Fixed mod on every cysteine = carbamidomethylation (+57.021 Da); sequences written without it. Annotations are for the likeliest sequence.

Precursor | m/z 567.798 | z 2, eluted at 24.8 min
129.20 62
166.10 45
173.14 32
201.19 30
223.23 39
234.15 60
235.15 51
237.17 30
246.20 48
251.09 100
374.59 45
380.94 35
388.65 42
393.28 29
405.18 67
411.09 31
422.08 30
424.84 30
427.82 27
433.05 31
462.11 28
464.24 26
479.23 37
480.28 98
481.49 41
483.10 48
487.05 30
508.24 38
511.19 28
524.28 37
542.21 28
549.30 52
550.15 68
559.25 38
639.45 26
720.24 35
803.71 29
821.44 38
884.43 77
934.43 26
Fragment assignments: y2 (246.20); y4 (480.28); y7 (884.43); y8(2+) (511.19); b2 (251.09); b3 (411.09); b4 (524.28); b3-H2O (393.28); a2 (223.23)
Possible sequences: {"LHCIMPHVK": "very high, 99%"}
PTMs: only the fixed ones; Molecular formula: C50H83N15O11S2; Cleavages seen: 6 of 8; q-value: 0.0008; Species: Homo sapiens; Neutral mass: 1133.581 Da; Order not shown by the fragments: P6-H7, V8-K9

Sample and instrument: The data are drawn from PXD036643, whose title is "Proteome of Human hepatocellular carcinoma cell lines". Source organism: Homo sapiens. Sample details: run type: fraction series; strain: HCCLM3; material: cultured cells; health: hepatocellular carcinoma; medium: DMEM with 10% fetal bovine serum; extract: whole-cell lysate tryptic peptides, high-pH reversed-phase fractionated; fraction: 6. The protein sample was treated with trypsin for digestion. Acquisition details: instrument Q Exactive HF, fragmentation HCD. Fragment tolerance: 0.5 m/z.